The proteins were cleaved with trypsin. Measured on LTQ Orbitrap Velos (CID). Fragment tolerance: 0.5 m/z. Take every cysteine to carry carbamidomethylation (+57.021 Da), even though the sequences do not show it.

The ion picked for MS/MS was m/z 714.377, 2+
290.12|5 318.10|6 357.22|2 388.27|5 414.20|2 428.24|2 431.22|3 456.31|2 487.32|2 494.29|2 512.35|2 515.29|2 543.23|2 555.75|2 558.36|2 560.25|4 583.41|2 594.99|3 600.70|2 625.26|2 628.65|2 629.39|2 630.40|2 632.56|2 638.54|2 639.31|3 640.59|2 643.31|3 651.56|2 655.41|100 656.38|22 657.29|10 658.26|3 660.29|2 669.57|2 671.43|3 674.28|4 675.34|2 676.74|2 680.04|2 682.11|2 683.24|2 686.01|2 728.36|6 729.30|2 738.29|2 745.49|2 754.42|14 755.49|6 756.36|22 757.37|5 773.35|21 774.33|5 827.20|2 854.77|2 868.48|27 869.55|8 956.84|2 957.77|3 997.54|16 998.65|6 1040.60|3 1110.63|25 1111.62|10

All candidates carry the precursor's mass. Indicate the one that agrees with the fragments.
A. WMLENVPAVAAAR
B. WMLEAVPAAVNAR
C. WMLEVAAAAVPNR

A = WMLENVPAVAAAR. The counts of b and y ions that match are 15 for A, 8 for B and 7 for C.

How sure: almost certain, 99%
Fragment assignments:
290.12	a2
318.10	b2
388.27	y4
431.22	b3
487.32	y5
543.23	b4-NH3
558.36	y6
560.25	b4
655.41	y7
674.28	b5
754.42	y8
756.36	b6-NH3
757.37	b6-NH3 iso1
773.35	b6
774.33	b6 iso1
868.48	y9
869.55	y9 iso1
997.54	y10
998.65	y10 iso1
1040.60	b9
1110.63	y11